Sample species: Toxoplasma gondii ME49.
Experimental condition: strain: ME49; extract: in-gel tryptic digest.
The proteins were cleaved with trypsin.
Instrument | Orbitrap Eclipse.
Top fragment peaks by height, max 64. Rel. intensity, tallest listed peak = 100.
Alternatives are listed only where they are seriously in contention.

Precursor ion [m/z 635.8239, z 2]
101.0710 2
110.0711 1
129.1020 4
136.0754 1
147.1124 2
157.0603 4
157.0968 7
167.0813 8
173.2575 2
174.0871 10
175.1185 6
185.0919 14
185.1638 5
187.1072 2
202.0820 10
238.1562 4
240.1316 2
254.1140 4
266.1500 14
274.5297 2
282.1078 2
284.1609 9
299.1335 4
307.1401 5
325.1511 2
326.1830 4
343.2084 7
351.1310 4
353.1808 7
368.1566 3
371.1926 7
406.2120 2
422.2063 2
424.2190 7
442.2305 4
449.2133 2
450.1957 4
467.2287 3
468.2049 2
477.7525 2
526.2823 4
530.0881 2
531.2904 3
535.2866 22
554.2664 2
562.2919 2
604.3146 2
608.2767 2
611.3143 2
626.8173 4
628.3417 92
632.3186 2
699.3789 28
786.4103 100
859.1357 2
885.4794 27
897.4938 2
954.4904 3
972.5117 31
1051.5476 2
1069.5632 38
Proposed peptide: NSPSVSAPSTPAR
Reliability: 99%
PTMs: none
Calculated mass: 1269.6313 Da
Error: +1.5 ppm
Cleavages seen: 9 of 12
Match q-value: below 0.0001
Protein match: Uncharacterized protein (TGME49_250820, A0A125YIE5)
Protein positions: 55-67
Residues the ladder does not order: N1-S2, S9-T10, P11-A12
Peaks accounted for: 157.10 (internal SP-CO), 167.08 (internal SP-H2O), 174.09 (a2), 175.12 (y1), 185.09 (internal SP), 187.11 (internal SV), 202.08 (b2), 266.15 (internal PSV-H2O), 282.11 (b3-NH3), 284.16 (internal PSV), 299.13 (b3), 326.18 (y3-NH3), 343.21 (y3), 368.16 (b4-H2O), 371.19 (internal SPSV), 442.23 (internal PSVSA), 467.23 (b5-H2O), 468.20 (b5-NH3), 477.75 (y10-H2O^2), 526.28 (y11-H2O^2), 531.29 (y5), 535.29 (y11^2), 611.31 (y6-NH3), 626.82 (precursor-H2O^2), 628.34 (y6), 699.38 (y7), 786.41 (y8), 885.48 (y9), 972.51 (y10), 1051.55 (y11-H2O), 1069.56 (y11)